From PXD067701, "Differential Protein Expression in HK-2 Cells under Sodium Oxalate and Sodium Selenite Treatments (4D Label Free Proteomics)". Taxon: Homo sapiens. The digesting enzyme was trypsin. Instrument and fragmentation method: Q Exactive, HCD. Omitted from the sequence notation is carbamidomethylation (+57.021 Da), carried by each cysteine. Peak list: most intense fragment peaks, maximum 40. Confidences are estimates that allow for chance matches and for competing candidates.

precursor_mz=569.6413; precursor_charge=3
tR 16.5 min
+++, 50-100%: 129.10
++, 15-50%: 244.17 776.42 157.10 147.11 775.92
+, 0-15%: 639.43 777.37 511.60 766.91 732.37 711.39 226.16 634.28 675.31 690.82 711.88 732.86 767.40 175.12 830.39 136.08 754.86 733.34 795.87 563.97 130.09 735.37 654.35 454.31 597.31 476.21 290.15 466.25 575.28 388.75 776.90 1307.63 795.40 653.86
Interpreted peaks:
  147.11 y1
  244.17 y2
  454.31 y4
  639.43 y6
  388.75 y7^2
  653.86 y11^2
  711.39 y12^2
  775.92 y13^2
  157.10 b2
  732.37 b13^2
  130.09 y1-NH3
  766.91 y13-H2O^2
  767.40 y13-NH3^2
  129.10 a2
  563.97 precursor-NH3^3
  776.42 y13^2 isotope
Interpretation: GVEDKESWHGKPLPK
Conf.: 0.99
Runners-up: -
Modified residues: none; Chemical formula: C77H119N21O23; Precursor mass error: +13.6 ppm; Matched intensity: 62%; Bond coverage: 8 of 14; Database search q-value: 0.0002; From protein: Transketolase (TKT, P29401); Position in protein: 250-264; Protein's organism: Homo sapiens; Observed mass: 1705.902 Da; Stretches of unproven order: G1-V2, K5-W8, G10-K11, P12-L13